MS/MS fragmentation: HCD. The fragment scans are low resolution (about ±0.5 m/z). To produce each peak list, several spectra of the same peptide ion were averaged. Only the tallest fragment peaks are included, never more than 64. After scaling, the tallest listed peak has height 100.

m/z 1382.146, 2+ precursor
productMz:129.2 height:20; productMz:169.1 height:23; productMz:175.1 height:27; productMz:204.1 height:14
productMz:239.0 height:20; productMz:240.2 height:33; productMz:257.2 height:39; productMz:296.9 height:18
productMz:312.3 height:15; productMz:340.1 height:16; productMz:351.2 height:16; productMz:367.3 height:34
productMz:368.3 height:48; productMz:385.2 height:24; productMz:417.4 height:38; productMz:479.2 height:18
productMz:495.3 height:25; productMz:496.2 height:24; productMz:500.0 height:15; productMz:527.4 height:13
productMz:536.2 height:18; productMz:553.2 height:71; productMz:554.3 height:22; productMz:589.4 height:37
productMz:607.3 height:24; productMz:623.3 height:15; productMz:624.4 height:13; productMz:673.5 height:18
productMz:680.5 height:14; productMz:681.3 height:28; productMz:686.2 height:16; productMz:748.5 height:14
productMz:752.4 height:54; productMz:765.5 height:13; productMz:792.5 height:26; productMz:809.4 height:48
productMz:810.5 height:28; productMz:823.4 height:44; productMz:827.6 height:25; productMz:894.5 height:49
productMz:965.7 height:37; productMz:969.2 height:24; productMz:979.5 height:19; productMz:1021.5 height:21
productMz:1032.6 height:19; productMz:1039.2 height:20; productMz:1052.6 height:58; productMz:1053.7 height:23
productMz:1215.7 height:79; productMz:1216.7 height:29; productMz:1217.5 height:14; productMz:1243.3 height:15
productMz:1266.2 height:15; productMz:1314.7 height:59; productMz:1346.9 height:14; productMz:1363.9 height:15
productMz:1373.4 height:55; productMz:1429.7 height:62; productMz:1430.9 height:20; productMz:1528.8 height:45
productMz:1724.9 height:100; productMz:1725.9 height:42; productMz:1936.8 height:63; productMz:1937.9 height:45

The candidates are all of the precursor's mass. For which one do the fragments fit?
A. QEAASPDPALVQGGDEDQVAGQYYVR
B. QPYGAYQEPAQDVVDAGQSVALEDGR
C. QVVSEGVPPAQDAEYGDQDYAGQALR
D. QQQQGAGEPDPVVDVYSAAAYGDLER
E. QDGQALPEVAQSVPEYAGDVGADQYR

Answer D: QQQQGAGEPDPVVDVYSAAAYGDLER. The matched b and y ions number 2 for A, 5 for B, 3 for C, 19 for D and 2 for E.

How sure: confident, 99%
What each peak is:
m/z 1724.9: y16
m/z 1215.7: y11
m/z 553.2: b5-NH3
m/z 1429.7: y13
m/z 1314.7: y12
m/z 1052.6: y10
m/z 1373.4: precursor-H2O++
m/z 752.4: y6
m/z 894.5: y8
m/z 368.3: b3-NH3
m/z 809.4: b8-H2O
m/z 1528.8: y14
m/z 823.4: y7
m/z 1725.9: y16 M+1
m/z 257.2: b2
m/z 417.4: y3
m/z 965.7: y9
m/z 589.4: y5
m/z 367.3: b3-H2O
m/z 240.2: b2-NH3
m/z 1216.7: y11 M+1
m/z 681.3: b7-NH3
m/z 175.1: y1
m/z 495.3: b4-H2O
m/z 827.6: b8
m/z 969.2: y18++
m/z 385.2: b3
m/z 1053.7: y10 M+1
m/z 554.3: b5-NH3 M+1
m/z 1021.5: b10-H2O
m/z 239.0: b2-H2O
m/z 623.3: b6-H2O
m/z 680.5: b7-H2O